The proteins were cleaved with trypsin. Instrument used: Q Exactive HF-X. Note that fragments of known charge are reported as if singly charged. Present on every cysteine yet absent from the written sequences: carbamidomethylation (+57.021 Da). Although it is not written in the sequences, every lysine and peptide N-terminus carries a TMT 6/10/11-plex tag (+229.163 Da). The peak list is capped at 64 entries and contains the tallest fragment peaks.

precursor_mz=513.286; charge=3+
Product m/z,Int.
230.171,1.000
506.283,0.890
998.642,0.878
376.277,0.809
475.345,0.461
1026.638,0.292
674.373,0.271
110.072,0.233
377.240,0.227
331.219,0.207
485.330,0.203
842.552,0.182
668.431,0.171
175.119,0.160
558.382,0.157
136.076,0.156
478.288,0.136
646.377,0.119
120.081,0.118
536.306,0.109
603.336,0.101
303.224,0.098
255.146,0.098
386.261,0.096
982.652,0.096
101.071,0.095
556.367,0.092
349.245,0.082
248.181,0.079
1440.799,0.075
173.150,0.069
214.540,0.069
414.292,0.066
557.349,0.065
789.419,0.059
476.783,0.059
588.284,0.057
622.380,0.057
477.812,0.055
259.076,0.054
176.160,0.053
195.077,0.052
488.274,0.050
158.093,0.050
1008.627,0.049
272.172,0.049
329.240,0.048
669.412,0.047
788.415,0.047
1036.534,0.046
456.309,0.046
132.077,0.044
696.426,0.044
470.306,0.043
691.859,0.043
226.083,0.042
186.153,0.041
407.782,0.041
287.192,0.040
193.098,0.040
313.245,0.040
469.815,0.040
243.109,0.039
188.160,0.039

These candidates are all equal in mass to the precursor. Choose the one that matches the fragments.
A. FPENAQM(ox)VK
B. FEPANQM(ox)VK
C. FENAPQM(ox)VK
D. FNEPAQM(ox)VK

FEPANQM(ox)VK, choice B.

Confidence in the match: secure
Assigned peaks:
376.277,y1
475.345,y2
622.380,y3
377.240,b1
506.283,b2
603.336,b3
674.373,b4
788.415,b5
558.382,y3-CH4SO
488.274,b2-H2O
349.245,a1
478.288,a2
646.377,a4
101.071,imm(Q)
120.081,imm(F)
230.171,cleaved tag